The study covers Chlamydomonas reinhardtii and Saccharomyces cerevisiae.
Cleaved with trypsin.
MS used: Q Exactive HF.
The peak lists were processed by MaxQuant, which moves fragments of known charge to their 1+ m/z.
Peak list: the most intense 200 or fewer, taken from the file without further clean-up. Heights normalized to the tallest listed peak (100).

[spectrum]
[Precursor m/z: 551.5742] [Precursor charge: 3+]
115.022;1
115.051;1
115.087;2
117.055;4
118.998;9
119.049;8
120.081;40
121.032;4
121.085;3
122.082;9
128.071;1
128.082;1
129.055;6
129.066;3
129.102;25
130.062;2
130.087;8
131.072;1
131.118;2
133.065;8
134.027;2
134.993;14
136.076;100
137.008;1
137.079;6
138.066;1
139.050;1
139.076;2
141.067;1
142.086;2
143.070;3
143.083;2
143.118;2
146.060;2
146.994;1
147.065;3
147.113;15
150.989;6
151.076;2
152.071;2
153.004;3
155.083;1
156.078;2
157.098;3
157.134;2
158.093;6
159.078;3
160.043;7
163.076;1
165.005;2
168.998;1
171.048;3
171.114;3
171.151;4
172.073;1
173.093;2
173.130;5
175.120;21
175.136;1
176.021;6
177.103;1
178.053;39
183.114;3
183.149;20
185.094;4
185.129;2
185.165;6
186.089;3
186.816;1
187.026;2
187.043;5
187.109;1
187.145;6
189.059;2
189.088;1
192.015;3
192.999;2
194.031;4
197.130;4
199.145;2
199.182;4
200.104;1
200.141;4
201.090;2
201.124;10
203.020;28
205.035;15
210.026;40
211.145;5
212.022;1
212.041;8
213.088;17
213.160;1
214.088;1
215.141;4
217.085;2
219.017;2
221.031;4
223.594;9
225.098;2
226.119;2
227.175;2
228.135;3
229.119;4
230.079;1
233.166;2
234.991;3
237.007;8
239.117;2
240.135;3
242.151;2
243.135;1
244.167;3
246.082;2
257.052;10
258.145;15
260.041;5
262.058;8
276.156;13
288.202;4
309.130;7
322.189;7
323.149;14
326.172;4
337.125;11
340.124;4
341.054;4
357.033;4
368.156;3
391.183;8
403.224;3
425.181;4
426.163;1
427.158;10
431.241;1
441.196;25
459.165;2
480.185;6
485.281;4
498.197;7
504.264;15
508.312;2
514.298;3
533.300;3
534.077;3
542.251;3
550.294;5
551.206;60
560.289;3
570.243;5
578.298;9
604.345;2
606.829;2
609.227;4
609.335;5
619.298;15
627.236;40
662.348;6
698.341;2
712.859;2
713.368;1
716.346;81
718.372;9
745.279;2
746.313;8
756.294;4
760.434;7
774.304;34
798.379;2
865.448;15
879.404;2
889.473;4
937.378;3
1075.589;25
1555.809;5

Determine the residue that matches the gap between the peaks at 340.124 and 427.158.
gap=87.034; residue=serine (S); residue mass=87.032

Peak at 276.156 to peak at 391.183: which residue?
gap=115.027; residue=aspartate (D); residue mass=115.027

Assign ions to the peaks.
147.113 is y(1), 276.156 is y(2), 391.183 is y(3), 504.264 is y(4), 619.298 is y(5), 716.346 is y(6), 879.404 is y(7), 340.124 is b(3), 427.158 is b(4), 498.197 is b(5), 627.236 is b(6), 774.304 is b(7), 937.378 is b(8), 129.102 is y(1)-H2O, 130.087 is y(1)-NH3, 258.145 is y(2)-H2O, 698.341 is y(6)-H2O, 480.185 is b(5)-H2O, 609.227 is b(6)-H2O, 756.294 is b(7)-H2O, 746.313 is a(7), 326.172 is int(PDI), 425.181 is int(HSAE), 441.196 is int(PDID), 570.243 is int(PDIDE), 120.081 is Imm-F, 136.076 is Imm-Y, 121.085 is Imm-F iso1, 137.079 is Imm-Y iso1

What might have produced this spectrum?
1) DSHSAEFYPDIDEK [99%]

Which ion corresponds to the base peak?
m/z 136.076, ion Imm-Y, the immonium ion of tyrosine.